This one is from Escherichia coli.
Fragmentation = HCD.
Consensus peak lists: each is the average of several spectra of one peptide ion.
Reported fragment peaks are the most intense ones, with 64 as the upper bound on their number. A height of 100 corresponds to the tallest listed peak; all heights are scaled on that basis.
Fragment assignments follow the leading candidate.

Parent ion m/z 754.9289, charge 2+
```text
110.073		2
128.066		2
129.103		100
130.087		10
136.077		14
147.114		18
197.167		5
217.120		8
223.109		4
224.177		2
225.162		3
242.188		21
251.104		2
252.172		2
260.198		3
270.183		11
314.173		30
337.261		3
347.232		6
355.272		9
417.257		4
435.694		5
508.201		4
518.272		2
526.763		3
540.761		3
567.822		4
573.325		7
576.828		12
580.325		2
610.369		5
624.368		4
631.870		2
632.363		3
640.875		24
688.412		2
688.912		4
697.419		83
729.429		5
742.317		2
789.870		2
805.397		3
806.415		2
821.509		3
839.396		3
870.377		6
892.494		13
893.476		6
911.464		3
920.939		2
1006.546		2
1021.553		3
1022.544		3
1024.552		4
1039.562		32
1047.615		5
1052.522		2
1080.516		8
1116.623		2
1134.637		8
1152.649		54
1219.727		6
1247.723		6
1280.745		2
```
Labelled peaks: 129.103 = y1-H2O, 130.087 = y1-NH3, 147.114 = y1, 224.177 = b2-H2O, 225.162 = b2-NH3, 242.188 = b2, 260.198 = y2, 337.261 = b3-H2O, 347.232 = y3, 355.272 = b3
Proposed sequence: KIIFC(cam)GTLTAGSLK, strong
Modifications: carbamidomethylation on C5 | Chemical formula: C68H117N17O19S | Theoretical neutral mass: 1507.8432 Da | Share of listed intensity explained: 28% | Bond coverage: 5 of 13 | From protein: Acetate CoA-transferase YdiF (ydiF, P37766) | Species: Escherichia coli | Order not shown by the fragments: K1-I2, F4-G11